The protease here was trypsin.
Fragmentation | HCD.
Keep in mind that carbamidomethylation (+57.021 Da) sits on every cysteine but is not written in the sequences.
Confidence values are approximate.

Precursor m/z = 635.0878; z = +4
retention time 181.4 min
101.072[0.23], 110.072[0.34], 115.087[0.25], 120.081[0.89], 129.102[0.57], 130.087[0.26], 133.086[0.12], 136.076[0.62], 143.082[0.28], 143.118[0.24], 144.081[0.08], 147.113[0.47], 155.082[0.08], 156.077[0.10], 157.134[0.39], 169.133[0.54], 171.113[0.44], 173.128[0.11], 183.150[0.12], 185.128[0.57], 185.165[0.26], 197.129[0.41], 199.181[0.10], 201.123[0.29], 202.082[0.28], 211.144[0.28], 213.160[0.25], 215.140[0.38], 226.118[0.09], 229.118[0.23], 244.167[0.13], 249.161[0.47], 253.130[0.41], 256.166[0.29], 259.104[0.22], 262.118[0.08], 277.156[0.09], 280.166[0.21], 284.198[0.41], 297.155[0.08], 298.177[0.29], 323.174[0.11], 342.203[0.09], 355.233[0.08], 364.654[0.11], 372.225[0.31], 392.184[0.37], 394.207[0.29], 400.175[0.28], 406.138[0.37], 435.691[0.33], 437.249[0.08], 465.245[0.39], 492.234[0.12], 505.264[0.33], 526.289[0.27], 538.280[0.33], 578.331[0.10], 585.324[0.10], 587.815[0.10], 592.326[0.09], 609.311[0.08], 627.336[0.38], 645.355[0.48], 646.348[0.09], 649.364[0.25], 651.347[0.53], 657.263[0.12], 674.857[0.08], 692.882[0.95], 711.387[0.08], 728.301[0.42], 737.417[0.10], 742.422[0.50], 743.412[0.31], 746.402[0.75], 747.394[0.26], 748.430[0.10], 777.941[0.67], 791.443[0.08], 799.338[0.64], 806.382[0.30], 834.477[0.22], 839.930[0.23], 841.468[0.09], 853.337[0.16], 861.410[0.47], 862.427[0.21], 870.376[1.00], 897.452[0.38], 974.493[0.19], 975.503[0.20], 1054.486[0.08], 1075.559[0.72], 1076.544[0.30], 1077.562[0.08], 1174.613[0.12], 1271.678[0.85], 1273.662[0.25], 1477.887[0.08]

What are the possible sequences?
NSGM(+15.99)PPGAAAIAVLPVTLDTPMNRK 99%

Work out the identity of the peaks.
  147.113 y1
  645.355 y5
  323.174 y5 2+
  746.402 y6
  861.410 y7
  974.493 y8
  1075.559 y9
  538.280 y9 2+
  1174.613 y10
  587.815 y10 2+
  1271.678 y11
  692.882 y12 2+
  742.422 y13 2+
  777.941 y14 2+
  834.477 y15 2+
  202.082 b2
  259.104 b3
  406.138 b4
  657.263 b7
  728.301 b8
  799.338 b9
  870.376 b10
  1054.486 b12
  129.102 y1-H2O
  130.087 y1-NH3
  627.336 y11-H2O 2+
  806.382 b10-CH4SO
  853.337 b10-NH3
  226.118 internal PGA
  256.166 internal AAI
  280.166 internal PVT-H2O
  284.198 internal IAV
  297.155 internal PGAA
  298.177 internal PVT
  355.233 internal AIAV
  394.207 internal PPGAA
  465.245 internal PPGAAA
  526.289 internal PVTLD
  975.503 y8 13C

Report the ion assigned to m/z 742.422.
The ion y13 2+ accounts for m/z 742.422: the last 13 residues (VLPVTLDTPMNRK), charge 2+.